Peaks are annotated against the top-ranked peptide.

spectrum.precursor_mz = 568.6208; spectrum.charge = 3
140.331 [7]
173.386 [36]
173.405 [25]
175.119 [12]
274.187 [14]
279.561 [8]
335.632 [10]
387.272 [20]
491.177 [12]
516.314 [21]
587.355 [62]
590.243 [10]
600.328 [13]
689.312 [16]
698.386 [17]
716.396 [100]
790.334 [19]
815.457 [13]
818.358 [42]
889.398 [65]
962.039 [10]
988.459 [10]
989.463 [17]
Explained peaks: 175.119 is y1 +R; 274.187 is y2 +V; 387.272 is y3 +I; 516.314 is y4 +E; 587.355 is y5 +A; 716.396 is y6 +E; 815.457 is y7 +V; 590.243 is b5; 689.312 is b6 +V; 818.358 is b7 +E; 889.398 is b8 +A; 988.459 is b9 +V; 698.386 is y6-H2O; 491.177 is internal PYDD
Peptide call: VPYDDVEAVEAEIVR
Match confidence: high, 99%
Runners-up: none in contention
PTMs: none
Elemental formula: C75H118N18O27
Precursor error: -0.5 ppm
Backbone bonds with an ion: 10 of 14
Protein: L-lysine--8-amino-7-oxononanoate transaminase (bioK2, A0A0D8FS89)
Residues: 168-182
Species: Ferrimicrobium acidiphilum
Neutral mass: 1702.841 Da

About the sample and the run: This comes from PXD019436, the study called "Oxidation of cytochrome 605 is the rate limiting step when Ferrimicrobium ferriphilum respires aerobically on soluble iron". Source organism: Ferrimicrobium acidiphilum DSM 19497. Sample conditions: run type: fraction series; strain: DSM 19497; material: cells; fraction: basic reverse phase fraction 04. The protease used was trypsin. Data were collected with HCD fragmentation on Orbitrap Fusion.